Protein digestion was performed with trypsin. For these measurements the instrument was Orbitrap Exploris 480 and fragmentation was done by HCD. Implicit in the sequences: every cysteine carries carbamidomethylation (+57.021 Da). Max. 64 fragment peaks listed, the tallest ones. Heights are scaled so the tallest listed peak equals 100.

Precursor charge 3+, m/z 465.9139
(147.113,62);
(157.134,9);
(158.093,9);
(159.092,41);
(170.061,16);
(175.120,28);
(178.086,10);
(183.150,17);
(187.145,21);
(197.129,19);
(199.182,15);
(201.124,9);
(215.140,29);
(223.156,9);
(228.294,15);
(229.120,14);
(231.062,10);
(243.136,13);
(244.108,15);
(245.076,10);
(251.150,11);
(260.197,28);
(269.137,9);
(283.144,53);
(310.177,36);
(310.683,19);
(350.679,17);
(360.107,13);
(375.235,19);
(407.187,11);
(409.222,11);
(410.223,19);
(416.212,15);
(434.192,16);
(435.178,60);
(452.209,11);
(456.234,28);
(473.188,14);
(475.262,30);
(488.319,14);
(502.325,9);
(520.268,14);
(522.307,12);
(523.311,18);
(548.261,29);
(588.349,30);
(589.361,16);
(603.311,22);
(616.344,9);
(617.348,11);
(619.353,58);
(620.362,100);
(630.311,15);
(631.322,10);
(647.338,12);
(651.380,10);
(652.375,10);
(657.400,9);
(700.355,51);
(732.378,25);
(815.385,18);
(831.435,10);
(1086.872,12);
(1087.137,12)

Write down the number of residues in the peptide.
11 residues.

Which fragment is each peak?
147.113: y1 | 159.092: imm W | 187.145: y3(2+) | 260.197: y2 | 283.144: b4(2+) | 434.192: b3-H2O | 435.178: b3-NH3 | 452.209: b3 | 473.188: int. DDEL | 502.325: y4 | 548.261: b4-NH3 | 617.348: y5 | 647.338: b5-NH3 | 732.378: y6 | 831.435: y7

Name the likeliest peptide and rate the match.
1. QWHLVDDELLK 99%